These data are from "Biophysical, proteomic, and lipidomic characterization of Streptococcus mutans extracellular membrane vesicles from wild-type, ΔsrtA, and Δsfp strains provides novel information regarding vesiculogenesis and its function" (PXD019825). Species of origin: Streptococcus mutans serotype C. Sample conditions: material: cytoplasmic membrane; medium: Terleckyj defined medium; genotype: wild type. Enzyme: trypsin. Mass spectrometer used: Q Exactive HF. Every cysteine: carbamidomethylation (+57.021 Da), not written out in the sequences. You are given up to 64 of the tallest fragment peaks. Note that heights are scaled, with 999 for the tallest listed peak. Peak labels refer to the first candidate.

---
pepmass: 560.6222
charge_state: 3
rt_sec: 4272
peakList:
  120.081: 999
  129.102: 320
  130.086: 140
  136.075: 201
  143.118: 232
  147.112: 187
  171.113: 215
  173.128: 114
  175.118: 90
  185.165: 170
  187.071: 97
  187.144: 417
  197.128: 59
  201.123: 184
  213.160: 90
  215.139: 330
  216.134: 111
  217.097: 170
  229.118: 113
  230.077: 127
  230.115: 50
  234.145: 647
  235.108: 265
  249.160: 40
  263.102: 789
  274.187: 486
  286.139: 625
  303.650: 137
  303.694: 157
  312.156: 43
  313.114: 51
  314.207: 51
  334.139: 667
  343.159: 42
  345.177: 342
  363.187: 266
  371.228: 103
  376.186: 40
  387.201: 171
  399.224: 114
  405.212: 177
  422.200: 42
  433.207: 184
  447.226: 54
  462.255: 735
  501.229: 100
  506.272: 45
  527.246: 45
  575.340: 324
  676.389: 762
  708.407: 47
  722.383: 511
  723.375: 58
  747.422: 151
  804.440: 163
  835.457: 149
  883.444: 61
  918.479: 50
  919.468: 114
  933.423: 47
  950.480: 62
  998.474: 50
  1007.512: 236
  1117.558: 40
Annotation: 120.081 is imm. F | 263.102 is b_2 | 676.389 is y_6 | 462.255 is y_4 | 334.139 is b_3 | 234.145 is y_2 | 187.144 is int LT-28 | 345.177 is y_3-18 | 215.139 is int LT | 575.340 is y_5 | 129.102 is y_1-18 | 363.187 is y_3 | 235.108 is a_2 | 147.112 is y_1 | 201.123 is int VE-28 | 433.207 is b_4 | 405.212 is a_4 | 185.165 is int VL-28 | 804.440 is y_8 | 747.422 is y_7 | 130.086 is y_1-17 | 230.077 is int DN | 229.118 is int VE | 216.134 is y_2-18 | 187.071 is int DA | 213.160 is int VL | 197.128 is int LT-18 | 314.207 is int VLT | 918.479 is y_9 | 230.115 is int GAT | 933.423 is b_9
Proposed sequence: FDAVLTDNGATIVESK (confidence 99%)
PTMs: none
Share of listed intensity explained: 66%
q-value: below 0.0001
Another precursor seems to contribute: LGDLYGLDVR/2 at m/z 560.80, with 171.113 is b_2 | 175.118 is y_1 | 274.187 is y_2 | 286.139 is b_3 | 399.224 is b_4 | 722.383 is y_6 | 1007.512 is y_9